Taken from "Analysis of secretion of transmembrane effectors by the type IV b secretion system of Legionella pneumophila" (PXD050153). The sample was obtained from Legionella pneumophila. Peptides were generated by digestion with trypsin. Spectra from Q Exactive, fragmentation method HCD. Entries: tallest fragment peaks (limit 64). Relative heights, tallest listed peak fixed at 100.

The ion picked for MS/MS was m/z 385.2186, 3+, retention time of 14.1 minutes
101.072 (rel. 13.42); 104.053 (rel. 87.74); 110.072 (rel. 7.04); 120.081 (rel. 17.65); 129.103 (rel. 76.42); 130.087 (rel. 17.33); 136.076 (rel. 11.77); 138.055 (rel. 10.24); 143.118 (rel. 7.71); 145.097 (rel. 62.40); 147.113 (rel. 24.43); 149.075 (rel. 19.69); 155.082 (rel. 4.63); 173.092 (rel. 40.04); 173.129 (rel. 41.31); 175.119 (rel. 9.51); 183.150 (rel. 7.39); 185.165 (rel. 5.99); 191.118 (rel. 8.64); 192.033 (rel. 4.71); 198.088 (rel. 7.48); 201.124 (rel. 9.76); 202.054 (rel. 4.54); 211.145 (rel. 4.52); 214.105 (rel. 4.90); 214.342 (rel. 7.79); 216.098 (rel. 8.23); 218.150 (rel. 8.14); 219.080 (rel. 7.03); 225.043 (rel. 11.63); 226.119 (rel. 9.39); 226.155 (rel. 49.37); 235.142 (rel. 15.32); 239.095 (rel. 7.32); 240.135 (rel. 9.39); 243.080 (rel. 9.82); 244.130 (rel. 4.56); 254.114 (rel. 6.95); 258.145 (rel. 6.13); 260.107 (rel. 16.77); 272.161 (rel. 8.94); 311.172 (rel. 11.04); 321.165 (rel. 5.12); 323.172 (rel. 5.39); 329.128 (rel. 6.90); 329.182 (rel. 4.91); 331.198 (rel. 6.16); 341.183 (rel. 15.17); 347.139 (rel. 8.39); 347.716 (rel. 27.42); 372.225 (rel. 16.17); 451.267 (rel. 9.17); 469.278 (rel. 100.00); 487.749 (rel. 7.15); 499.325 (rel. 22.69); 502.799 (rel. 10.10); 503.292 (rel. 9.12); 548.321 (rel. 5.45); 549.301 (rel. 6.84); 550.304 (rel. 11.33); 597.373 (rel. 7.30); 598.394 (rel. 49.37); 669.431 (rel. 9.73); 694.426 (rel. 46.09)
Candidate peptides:
1. MQSLPKPPQK (99%)
Elemental formula: C51H88N14O14S
Share of listed intensity explained: 49%
Cleavages seen: 7 of 9
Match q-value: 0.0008
Protein: Multidrug efflux MFS outer membrane protein (RND family) (lpg0662, Q5ZXR9)
Location: 273-282
Order not fixed by the main ion series: M1-Q2, P8-Q9
Ions assigned: 147.113 = y1 +K, 372.225 = y3 +PQ, 469.278 = y4 +P, 235.142 = y4^2+, 597.373 = y5 +K, 694.426 = y6 +P, 347.716 = y6^2+, 260.107 = b2 +MQ, 347.139 = b3 +S, 129.103 = y1-H2O, 130.087 = y1-NH3, 258.145 = y2-NH3, 451.267 = y4-H2O, 502.799 = y9-H2O^2+, 503.292 = y9-NH3^2+, 243.080 = b2-NH3, 329.128 = b3-H2O, 311.172 = int. QSL-H2O, 323.172 = int. PPQ, 329.182 = int. QSL, 548.321 = int. PKPPQ, 101.072 = imm Q, 104.053 = imm M